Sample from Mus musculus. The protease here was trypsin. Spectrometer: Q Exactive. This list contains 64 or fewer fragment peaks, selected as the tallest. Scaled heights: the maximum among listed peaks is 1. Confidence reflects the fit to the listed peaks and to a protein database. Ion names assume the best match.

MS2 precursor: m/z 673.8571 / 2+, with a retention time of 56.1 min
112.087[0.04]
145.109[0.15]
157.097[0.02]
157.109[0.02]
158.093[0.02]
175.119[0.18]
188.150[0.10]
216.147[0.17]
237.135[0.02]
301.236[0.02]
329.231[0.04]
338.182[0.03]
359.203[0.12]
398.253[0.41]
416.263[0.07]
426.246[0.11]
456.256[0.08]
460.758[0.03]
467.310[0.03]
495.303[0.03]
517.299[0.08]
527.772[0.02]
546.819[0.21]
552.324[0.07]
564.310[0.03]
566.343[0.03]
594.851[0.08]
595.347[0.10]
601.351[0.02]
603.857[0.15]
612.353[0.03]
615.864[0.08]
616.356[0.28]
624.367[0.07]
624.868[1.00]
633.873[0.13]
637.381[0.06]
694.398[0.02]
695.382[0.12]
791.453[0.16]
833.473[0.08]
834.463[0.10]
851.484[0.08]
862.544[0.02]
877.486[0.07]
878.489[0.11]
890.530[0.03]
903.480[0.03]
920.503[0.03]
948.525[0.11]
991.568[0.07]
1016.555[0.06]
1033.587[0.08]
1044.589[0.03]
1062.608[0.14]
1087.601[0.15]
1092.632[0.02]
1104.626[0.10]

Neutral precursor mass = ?
1345.700 Da, which is the difference m/z − 1.00728 multiplied by 2.

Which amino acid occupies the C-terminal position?
R = arginine.

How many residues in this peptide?
Residue count: 11.

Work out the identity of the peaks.
| m/z | ion |
|---|---|
| 175.119 | y1+ |
| 359.203 | y3+ |
| 612.353 | y5+ |
| 851.484 | y8+ |
| 426.246 | y8++ |
| 216.147 | b1+ |
| 329.231 | b2+ |
| 157.109 | y1-H2O+ |
| 158.093 | y1-NH3+ |
| 833.473 | y8-H2O+ |
| 834.463 | y8-NH3+ |
| 920.503 | y9-H3PO4+ |
| 460.758 | y9-H3PO4++ |
| 1033.587 | y10-H3PO4+ |
| 517.299 | y10-H3PO4++ |
| 398.253 | b3-H3PO4+ |
| 495.303 | b4-H3PO4+ |
| 566.343 | b5-H3PO4+ |
| 637.381 | b6-H3PO4+ |
| 890.530 | b8-H3PO4+ |
| 188.150 | a1+ |
| 301.236 | a2+ |
| 624.868 | p-H3PO4++ |
| 112.087 | imm(R-NH3) |
| 145.109 | intact tag |

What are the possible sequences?
1) (itraq4)-ALS(ph)PAAPRPSR (confidence 99%)

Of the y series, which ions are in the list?
y1, y3, y5 and y8.

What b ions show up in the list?
b1 and b2.